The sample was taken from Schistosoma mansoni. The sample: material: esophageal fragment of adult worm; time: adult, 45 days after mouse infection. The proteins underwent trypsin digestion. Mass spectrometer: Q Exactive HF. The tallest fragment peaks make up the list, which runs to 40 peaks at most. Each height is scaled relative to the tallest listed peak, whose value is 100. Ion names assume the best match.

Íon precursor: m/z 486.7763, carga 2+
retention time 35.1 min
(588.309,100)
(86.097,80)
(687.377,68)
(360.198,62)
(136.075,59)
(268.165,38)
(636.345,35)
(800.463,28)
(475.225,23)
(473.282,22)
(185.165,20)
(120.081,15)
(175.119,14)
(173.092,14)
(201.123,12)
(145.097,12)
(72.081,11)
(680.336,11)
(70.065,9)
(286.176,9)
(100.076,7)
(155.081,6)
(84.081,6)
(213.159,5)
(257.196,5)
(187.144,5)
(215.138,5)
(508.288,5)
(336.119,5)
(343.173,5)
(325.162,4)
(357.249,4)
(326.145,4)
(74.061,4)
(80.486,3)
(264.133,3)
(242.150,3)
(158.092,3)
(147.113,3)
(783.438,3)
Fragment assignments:
72.081 → Imm-V
74.061 → Imm-T
86.097 → Imm-L/I
145.097 → a(2)
155.081 → b(2)-18
158.092 → y(1)-17
173.092 → b(2)
175.119 → y(1)
185.165 → int(LV-28)
187.144 → int(TL-28)
213.159 → int(LV)
215.138 → int(TL)
268.165 → b(3)-18
286.176 → b(3)
343.173 → y(3)-17
360.198 → y(3)
475.225 → y(4)
588.309 → y(5)
687.377 → y(6)
783.438 → y(7)-17
800.463 → y(7)
Top candidate: ATLVLDGQR
Est. probability: 0.99
Not ruled out: none close
Molecular formula: C41H73N13O14
Calculated monoisotopic mass: 971.5400 Da
Mass error: -2.0 ppm
Share of listed intensity explained: 70%
Precursor neutral mass: 971.538 Da
Order taken from the database: A1-T2, G7-Q8